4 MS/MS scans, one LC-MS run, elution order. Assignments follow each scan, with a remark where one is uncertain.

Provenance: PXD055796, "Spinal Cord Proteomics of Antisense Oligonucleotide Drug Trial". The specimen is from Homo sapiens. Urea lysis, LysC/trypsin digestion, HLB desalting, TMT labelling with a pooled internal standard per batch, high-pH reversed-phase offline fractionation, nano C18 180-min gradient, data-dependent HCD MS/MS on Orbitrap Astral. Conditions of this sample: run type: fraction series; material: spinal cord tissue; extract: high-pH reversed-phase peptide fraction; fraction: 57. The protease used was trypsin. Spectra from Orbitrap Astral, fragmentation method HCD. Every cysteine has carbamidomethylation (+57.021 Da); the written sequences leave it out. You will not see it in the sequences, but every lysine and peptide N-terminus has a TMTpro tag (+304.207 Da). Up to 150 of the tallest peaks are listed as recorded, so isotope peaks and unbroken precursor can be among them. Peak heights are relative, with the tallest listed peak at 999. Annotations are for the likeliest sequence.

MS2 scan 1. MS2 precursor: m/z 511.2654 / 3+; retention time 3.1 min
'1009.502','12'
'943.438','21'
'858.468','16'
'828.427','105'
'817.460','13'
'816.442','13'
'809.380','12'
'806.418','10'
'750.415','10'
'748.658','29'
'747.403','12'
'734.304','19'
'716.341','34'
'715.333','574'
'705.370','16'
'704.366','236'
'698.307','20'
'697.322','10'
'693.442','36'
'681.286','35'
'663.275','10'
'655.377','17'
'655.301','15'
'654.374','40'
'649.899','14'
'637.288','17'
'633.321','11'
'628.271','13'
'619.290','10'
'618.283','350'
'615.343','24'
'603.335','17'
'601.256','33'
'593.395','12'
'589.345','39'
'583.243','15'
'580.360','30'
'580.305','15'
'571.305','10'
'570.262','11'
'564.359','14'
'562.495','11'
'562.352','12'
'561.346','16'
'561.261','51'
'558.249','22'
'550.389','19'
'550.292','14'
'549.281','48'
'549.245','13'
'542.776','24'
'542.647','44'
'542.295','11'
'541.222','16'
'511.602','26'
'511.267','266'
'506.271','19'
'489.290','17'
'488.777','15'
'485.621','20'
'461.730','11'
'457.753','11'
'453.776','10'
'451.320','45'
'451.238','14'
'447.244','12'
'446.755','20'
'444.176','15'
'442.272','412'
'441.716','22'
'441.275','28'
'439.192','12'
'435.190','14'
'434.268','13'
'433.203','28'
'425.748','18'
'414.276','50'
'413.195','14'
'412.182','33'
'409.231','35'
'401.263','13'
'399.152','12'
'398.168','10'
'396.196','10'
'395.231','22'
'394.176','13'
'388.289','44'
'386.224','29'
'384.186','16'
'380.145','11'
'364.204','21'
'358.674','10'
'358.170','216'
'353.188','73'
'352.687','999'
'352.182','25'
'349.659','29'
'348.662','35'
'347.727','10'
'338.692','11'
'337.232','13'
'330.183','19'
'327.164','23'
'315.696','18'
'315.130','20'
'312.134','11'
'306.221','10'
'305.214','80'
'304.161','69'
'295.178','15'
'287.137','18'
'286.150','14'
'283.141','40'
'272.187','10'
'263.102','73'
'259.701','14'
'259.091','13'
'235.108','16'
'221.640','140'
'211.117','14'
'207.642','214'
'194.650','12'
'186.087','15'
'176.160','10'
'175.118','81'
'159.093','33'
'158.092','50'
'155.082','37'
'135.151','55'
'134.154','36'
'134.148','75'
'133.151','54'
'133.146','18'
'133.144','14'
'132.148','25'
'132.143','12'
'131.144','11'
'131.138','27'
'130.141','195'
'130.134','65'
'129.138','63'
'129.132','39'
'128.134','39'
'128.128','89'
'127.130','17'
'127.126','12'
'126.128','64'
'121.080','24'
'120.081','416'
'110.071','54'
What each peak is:
mz,ion
175.118,y1 +R
304.161,y2 +E
433.203,y3 +E
561.261,y4 +Q
618.283,y5 +G
715.333,y6 +P
358.170,y6++
828.427,y7 +L
943.438,y8 +D
442.272,b1 +H
221.640,b1++
589.345,b2 +F
295.178,b2++
704.366,b3 +D
352.687,b3++
817.460,b4 +L
409.231,b4++
457.753,b5++ +P
550.292,b7++ +GQ
158.092,y1-NH3
286.150,y2-H2O
287.137,y2-NH3
601.256,y5-NH3
697.322,y6-H2O
698.307,y6-NH3
349.659,y6-NH3++
414.276,a1
561.346,a2
511.267,precursor+++
155.082,int PG
186.087,int GQ
235.108,int FD-CO
259.091,int EE
263.102,int FD
283.141,int PGQ
315.130,int GQE
412.182,int PGQE
541.222,int PGQEE
110.071,H immonium
120.081,F immonium
305.214,tag ion
126.128,tag reporter
127.126,tag reporter
127.130,tag reporter
128.128,tag reporter
128.134,tag reporter
129.132,tag reporter
129.138,tag reporter
130.134,tag reporter
130.141,tag reporter
131.138,tag reporter
131.144,tag reporter
132.143,tag reporter
132.148,tag reporter
133.144,tag reporter
133.146,tag reporter
133.151,tag reporter
134.148,tag reporter
134.154,tag reporter
135.151,tag reporter
353.188,b3++ iso1
358.674,y6++ iso1
511.602,precursor+++ iso1
562.352,a2 iso1
619.290,y5 iso1
705.370,b3 iso1
716.341,y6 iso1
Candidates:
  HFDLPGQEER, near certain
Modified residues: only the fixed ones | Precursor mass error: -0.5 ppm | Precursor neutral mass: 1530.774 Da | Stretches of unproven order: none

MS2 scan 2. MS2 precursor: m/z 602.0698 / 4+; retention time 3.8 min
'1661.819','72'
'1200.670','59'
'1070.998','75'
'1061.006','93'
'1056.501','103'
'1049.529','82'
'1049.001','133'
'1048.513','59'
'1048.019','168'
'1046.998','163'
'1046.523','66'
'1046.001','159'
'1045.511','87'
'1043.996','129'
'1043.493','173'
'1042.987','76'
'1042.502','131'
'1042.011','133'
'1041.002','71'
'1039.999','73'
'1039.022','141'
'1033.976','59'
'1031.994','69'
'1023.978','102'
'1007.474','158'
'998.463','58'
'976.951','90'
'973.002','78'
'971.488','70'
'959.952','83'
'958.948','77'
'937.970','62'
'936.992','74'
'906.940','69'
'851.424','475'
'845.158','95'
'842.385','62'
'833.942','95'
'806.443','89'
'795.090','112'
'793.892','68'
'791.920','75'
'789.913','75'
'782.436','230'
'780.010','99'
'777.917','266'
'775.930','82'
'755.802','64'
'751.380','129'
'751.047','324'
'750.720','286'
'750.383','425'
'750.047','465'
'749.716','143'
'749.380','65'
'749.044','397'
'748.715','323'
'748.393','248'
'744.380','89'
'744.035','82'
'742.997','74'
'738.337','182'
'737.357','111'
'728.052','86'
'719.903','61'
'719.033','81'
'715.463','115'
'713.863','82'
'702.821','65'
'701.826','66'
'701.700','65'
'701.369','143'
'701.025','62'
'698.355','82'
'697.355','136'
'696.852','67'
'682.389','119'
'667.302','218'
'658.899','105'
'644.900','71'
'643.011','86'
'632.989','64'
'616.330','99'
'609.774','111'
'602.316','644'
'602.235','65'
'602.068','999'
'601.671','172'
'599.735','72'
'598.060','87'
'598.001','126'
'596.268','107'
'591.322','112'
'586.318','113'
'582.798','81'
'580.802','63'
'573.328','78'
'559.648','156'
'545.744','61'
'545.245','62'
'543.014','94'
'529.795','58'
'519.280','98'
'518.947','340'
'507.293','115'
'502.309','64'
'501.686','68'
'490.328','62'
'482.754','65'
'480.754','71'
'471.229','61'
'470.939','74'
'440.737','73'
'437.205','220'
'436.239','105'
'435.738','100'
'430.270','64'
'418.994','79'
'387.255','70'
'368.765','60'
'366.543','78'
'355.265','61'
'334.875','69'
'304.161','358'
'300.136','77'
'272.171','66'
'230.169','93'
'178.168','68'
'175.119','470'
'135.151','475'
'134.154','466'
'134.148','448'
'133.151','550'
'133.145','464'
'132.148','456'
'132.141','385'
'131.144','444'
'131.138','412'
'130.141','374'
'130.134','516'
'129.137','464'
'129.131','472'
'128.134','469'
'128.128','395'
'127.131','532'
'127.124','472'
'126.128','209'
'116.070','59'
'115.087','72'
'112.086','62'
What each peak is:
mz,ion
175.119,y1 +R
304.161,y2 +E
596.268,y4 +YE
667.302,y5 +A
738.337,y6 +A
851.424,y7 +I
545.245,y9++ +TD[Cation:Na]
609.774,y10++ +E
701.826,y12++ +AI
502.309,b3++ +KHE
658.899,b6++ +AIE
777.917,b8++ +TD[Cation:Na]
518.947,b8+++
701.369,b13+++
744.380,b14+++ +E
602.068,precursor++++
112.086,R-NH3 immonium
126.128,tag reporter
127.124,tag reporter
127.131,tag reporter
128.128,tag reporter
128.134,tag reporter
129.131,tag reporter
129.137,tag reporter
130.134,tag reporter
130.141,tag reporter
131.138,tag reporter
131.144,tag reporter
132.141,tag reporter
132.148,tag reporter
133.145,tag reporter
133.151,tag reporter
134.148,tag reporter
134.154,tag reporter
135.151,tag reporter
519.280,b8+++ iso1
545.744,y9++ iso1
602.316,precursor++++ iso1
701.700,b13+++ iso1
Candidates:
  KHEAIETDIAAYEER, carrying a sodium ion in place of a proton (+21.982 Da) at an undetermined site, very likely
Protein's organism: Homo sapiens | Precursor neutral mass: 2404.250 Da

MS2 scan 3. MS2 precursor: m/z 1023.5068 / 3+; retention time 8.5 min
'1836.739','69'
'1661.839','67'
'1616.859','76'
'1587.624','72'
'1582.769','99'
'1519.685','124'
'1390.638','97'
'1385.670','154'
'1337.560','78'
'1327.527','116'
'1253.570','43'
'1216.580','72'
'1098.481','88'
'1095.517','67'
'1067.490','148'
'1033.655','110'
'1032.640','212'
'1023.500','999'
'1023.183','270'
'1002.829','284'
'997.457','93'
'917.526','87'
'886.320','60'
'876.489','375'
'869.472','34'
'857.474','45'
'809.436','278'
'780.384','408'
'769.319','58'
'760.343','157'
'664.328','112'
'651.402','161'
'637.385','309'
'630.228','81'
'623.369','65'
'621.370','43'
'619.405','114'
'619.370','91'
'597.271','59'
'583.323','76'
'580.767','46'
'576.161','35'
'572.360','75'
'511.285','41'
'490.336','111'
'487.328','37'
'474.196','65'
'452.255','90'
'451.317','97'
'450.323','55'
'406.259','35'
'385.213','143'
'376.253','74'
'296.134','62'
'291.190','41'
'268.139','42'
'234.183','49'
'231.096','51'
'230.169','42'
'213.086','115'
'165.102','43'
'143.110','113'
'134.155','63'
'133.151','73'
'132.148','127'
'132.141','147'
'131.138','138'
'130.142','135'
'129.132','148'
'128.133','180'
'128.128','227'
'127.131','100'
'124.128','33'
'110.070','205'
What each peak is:
mz,ion
451.317,y1 +K
637.385,y3 +GE
406.259,b1 +T
780.384,b4 +VCD
1095.517,b6 +WE
1253.570,b8 +TG
1390.638,b9 +H
1519.685,b10 +E
760.343,b10++
619.370,y3-H2O
487.328,b2-H2O
296.134,int TGH
474.196,int WETG
110.070,H immonium
127.131,tag reporter
128.128,tag reporter
128.133,tag reporter
129.132,tag reporter
130.142,tag reporter
131.138,tag reporter
132.141,tag reporter
132.148,tag reporter
133.151,tag reporter
134.155,tag reporter
Candidates:
  TVCDWETGHEPFN[Deamidated]DPALRGEK as its M+1 isotope, likely
Precursor neutral mass: 3067.499 Da (M+1 peak)

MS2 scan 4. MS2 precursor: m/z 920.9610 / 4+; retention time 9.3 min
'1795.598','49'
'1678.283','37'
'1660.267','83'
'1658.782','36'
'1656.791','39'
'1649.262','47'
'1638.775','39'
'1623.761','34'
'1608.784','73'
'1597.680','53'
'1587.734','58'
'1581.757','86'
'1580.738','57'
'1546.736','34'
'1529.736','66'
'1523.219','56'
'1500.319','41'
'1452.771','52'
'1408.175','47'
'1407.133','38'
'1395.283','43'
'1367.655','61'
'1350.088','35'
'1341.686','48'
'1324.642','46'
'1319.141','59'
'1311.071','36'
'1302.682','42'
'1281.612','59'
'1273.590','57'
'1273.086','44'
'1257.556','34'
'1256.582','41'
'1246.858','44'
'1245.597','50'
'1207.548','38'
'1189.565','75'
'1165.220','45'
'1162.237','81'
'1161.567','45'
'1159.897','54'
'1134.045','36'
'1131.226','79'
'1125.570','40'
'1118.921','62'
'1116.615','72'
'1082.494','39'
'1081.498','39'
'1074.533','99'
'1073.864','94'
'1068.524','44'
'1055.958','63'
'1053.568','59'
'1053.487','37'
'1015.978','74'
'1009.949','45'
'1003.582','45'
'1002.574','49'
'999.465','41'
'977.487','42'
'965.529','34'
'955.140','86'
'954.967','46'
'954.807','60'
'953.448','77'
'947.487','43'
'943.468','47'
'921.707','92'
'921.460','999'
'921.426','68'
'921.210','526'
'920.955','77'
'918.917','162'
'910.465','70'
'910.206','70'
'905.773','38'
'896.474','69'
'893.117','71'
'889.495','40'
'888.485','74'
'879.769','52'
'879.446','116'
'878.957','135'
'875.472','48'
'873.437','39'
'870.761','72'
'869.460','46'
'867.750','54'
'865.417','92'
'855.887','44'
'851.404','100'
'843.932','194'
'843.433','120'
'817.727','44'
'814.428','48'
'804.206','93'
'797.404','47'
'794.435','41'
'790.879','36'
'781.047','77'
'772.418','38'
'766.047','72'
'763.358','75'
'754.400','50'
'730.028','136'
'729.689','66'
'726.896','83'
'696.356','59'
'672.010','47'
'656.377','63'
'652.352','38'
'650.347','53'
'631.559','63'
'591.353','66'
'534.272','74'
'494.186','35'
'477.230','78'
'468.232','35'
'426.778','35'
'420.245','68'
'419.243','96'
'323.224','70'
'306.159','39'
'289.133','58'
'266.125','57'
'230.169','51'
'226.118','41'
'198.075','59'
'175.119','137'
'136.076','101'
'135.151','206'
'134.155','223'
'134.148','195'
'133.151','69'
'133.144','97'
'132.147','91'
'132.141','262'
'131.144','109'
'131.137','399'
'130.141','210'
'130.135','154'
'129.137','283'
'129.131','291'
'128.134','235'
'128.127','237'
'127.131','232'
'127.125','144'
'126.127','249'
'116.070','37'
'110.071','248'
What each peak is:
mz,ion
175.119,y1 +R
306.159,y2 +M
419.243,y3 +L
534.272,y4 +D
426.778,b2++ +DK
591.353,b5++ +LES
843.433,b9++
878.957,b10++ +A
817.727,b15+++
1319.141,b17++ +AN[Deamidated]
879.769,b17+++
289.133,y2-NH3
1341.686,y11-NH3
1350.088,y22-NH3++
110.071,H immonium
136.076,Y immonium
126.127,tag reporter
127.125,tag reporter
127.131,tag reporter
128.127,tag reporter
128.134,tag reporter
129.131,tag reporter
129.137,tag reporter
130.135,tag reporter
130.141,tag reporter
131.137,tag reporter
131.144,tag reporter
132.141,tag reporter
132.147,tag reporter
133.144,tag reporter
133.151,tag reporter
134.148,tag reporter
134.155,tag reporter
135.151,tag reporter
843.932,b9++ iso1
Candidates:
  DKLESEMEDAYHEHQAN[Deamidated]LLRQDLMR, toss-up
  DKLESEMEDAYHEHQANLLRQ[Deamidated]DLMR, long shot
  DKLESEMEDAYHEHQ[Deamidated]ANLLRQDLMR, long shot
Positional isomers that this scan does not fully resolve.
Precursor neutral mass: 3679.815 Da